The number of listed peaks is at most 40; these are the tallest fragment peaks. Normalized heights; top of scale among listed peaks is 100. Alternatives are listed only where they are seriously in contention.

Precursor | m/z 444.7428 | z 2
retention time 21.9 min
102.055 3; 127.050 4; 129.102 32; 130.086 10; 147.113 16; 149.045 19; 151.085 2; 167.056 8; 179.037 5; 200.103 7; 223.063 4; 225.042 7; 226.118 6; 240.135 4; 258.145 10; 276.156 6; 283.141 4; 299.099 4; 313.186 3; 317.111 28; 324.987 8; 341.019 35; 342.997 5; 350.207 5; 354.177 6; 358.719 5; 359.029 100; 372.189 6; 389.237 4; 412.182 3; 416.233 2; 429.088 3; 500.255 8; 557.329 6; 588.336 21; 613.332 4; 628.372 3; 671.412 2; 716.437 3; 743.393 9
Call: GDKAQIEK, 99%
Chemical formula: C37H65N11O14
Error: -0.2 ppm
Intensity explained: 33%
Source protein: 60 kDa heat shock protein, mitochondrial (HSPD1, P10809)
Measured neutral mass: 887.471 Da
Residues whose order the peaks leave open: none
Interpreted peaks: 129.102 y1-H2O, 588.336 y5, 147.113 y1, 130.086 y1-NH3, 258.145 y2-H2O, 276.156 y2, 372.189 b4, 354.177 b4-H2O, 350.207 y6-NH3++, 358.719 y6++, 283.141 b3-H2O, 389.237 y3, 613.332 b6, 716.437 y6, 102.055 immonium E, 313.186 int(AQI), 416.233 y7++

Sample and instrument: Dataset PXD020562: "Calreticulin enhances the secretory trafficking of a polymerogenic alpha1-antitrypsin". Sample from Homo sapiens. Experimental condition: strain: Huh7.5; material: hepatoma cells; treatment: transfected with eYFP-ATZ; extract: GFP-Trap pull-down of eYFP-ATZ. Protein digestion was performed with trypsin. Fragmented by HCD.